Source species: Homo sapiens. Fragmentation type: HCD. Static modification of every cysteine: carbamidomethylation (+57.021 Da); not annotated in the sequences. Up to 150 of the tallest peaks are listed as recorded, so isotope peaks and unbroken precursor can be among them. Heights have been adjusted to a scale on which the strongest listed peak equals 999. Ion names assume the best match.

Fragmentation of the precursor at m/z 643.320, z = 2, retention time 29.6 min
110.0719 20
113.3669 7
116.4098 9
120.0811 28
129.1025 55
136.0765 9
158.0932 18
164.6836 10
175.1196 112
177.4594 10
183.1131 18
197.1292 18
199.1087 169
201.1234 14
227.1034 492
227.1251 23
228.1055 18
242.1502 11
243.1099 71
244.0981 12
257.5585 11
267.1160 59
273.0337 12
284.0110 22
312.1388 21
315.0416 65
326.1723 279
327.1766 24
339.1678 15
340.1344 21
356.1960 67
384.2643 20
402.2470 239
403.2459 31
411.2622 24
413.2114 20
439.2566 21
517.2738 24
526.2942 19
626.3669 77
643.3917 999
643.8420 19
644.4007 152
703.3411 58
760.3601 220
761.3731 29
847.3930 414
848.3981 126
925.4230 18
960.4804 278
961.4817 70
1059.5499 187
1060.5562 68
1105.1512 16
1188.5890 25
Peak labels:
175.1196 y1 +R
402.2470 y4 +GAV
517.2738 y5 +D
703.3411 y7 +GE
760.3601 y8 +G
847.3930 y9 +S
960.4804 y10 +L
1059.5499 y11 +V
1188.5890 y12 +E
227.1034 b2 +PE
326.1723 b3 +V
439.2566 b4 +L
526.2942 b5 +S
158.0932 y1-NH3
199.1087 a2
411.2622 a4
183.1131 internal LS-H2O
201.1234 internal LS
228.1055 b2 13C
327.1766 b3 13C
848.3981 y9 13C
961.4817 y10 13C
1060.5562 y11 13C
Plausible peptides: {"PEVLSGGEDGAVR": "good"}
PTMs: none | Formula: C53H88N16O21 | Species: Homo sapiens | Residues whose order the peaks leave open: G7-E8, G10-V12